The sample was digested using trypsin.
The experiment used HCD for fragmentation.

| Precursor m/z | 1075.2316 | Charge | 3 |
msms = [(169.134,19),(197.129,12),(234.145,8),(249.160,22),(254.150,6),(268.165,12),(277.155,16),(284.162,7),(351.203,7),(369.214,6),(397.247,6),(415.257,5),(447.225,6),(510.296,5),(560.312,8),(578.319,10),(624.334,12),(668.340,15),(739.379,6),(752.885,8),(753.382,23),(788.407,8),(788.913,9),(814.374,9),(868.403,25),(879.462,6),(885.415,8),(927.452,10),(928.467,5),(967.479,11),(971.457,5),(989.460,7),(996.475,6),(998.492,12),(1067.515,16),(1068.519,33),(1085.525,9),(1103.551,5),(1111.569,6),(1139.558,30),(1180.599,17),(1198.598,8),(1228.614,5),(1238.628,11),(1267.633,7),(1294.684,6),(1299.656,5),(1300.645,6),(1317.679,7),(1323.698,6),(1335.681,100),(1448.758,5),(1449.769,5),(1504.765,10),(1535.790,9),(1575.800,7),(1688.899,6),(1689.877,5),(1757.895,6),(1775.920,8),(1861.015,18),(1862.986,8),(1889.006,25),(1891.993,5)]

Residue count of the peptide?
Residue count: 29.

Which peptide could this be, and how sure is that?
#1 YLSTLLAEQERAEALSLPVATVDENYLSK	confident

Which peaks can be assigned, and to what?
| m/z | ion |
|---|---|
| 169.134 | int. PV-CO |
| 197.129 | int. PV |
| 234.145 | y2 |
| 249.160 | a2 |
| 268.165 | int. PVA |
| 277.155 | b2 |
| 369.214 | int. PVAT |
| 397.247 | int. SLPV |
| 415.257 | int. LSTL |
| 447.225 | b4-H2O |
| 510.296 | y4 |
| 560.312 | b5-H2O |
| 578.319 | b5 |
| 624.334 | y5 |
| 668.340 | y12²⁺ |
| 752.885 | b13²⁺ |
| 753.382 | y6 |
| 788.407 | b14²⁺ |
| 788.913 | b14²⁺+i |
| 868.403 | y7 |
| 879.462 | b16-H2O²⁺ |
| 967.479 | y8 |
| 1068.519 | y9 |
| 1139.558 | y10 |
| 1238.628 | y11 |
| 1317.679 | y12-H2O |
| 1323.698 | y24²⁺ |
| 1335.681 | y12 |
| 1448.758 | y13 |
| 1449.769 | y13+i |
| 1504.765 | b13 |
| 1535.790 | y14 |
| 1575.800 | b14 |
| 1688.899 | b15 |
| 1757.895 | b16-H2O |
| 1775.920 | b16 |
| 1861.015 | a17 |
| 1889.006 | b17 |